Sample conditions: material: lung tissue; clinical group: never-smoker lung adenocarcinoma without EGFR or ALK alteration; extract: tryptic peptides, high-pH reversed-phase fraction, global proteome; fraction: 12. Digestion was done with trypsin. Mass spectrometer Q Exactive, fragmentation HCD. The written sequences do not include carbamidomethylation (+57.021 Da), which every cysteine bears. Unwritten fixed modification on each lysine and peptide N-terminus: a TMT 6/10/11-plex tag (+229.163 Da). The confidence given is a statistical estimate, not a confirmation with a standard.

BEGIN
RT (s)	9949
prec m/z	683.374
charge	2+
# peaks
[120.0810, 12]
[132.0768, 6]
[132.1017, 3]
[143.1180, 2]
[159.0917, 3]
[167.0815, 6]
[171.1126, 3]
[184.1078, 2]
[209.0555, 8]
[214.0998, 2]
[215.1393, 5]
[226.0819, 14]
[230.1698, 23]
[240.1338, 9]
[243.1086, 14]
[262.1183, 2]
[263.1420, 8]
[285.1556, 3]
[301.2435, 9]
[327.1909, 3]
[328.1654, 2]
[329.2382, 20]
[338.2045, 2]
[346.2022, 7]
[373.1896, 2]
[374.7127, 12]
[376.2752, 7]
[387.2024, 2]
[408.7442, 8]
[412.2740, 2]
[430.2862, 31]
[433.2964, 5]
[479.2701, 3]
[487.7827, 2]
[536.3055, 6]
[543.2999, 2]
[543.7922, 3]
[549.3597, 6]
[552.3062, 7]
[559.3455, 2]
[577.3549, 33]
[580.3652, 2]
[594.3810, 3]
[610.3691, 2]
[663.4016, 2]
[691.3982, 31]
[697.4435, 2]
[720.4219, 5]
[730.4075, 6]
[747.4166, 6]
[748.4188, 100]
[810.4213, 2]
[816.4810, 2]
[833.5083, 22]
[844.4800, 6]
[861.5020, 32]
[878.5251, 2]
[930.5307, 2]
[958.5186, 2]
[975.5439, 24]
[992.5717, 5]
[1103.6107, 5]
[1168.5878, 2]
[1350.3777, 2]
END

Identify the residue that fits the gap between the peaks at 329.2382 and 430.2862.
A residue mass of 101.0477, that of threonine (T), matches the observed gap of 101.0480.

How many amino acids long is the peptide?
The peptide has 10 residues.

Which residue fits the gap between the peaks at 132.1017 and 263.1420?
The gap comes to 131.0403. The residue that fits is methionine (M), residue mass 131.0405.

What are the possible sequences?
VTFNGLNQMI (prob. 99%)

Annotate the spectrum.
m/z 120.0810: Imm-F
m/z 132.1017: y1
m/z 143.1180: internal GL-CO
m/z 171.1126: internal GL
m/z 230.1698: intact tag
m/z 243.1086: internal NQ
m/z 262.1183: internal FN
m/z 263.1420: y2
m/z 285.1556: internal NGL
m/z 301.2435: a1
m/z 329.2382: b1
m/z 373.1896: y3-H2O
m/z 412.2740: b2-H2O
m/z 430.2862: b2
m/z 549.3597: a3
m/z 559.3455: b3-H2O
m/z 577.3549: b3
m/z 663.4016: a4
m/z 691.3982: b4
m/z 720.4219: a5
m/z 730.4075: b5-H2O
m/z 748.4188: b5
m/z 833.5083: a6
m/z 844.4800: b6-NH3
m/z 861.5020: b6
m/z 958.5186: b7-NH3
m/z 975.5439: b7
m/z 1103.6107: b8

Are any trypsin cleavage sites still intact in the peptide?
Missed cleavages: none.

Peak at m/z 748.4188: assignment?
For m/z 748.4188, the assignment is b5: the first 5 residues (VTFNG), charge 1+.

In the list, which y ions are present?
y1 and y2.